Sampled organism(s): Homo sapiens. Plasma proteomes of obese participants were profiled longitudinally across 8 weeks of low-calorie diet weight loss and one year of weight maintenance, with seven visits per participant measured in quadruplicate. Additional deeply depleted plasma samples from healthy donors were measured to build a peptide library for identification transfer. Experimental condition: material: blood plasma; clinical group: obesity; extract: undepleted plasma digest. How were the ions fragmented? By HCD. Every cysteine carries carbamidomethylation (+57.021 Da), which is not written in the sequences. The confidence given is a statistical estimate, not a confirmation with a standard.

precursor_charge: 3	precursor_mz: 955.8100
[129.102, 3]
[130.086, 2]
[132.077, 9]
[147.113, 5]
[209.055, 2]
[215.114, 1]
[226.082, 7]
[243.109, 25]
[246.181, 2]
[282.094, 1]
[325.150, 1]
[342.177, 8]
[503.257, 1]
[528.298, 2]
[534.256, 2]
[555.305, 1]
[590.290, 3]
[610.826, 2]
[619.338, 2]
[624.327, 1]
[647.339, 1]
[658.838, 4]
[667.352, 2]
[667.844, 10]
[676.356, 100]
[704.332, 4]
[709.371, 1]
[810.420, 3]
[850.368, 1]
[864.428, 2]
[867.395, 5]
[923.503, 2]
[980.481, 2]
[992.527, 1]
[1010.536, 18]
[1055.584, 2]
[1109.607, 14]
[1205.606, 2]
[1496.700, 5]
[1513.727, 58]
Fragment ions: y1 +K at 147.113, y4 +NNQ at 503.257, y5 +S at 590.290, y6 +N at 704.332, y7 +Y at 867.395, y8 +I at 980.481, y12 at 1513.727, y1-H2O at 129.102, y1-NH3 at 130.086, y7-NH3 at 850.368, y12-NH3 at 1496.700, b12-H2O++ at 667.844, int YLQE at 534.256
Top hit: [+42.0106]-EASILTHDSSIRYLQEIYNSNNQK
P(correct): 0.90
Modified residues: acetylation on the N-terminus; Precursor error: +4.9 ppm; Neutral mass: 2864.408 Da; Order not shown by the fragments: E1-R12, Y13-E16, N21-Q23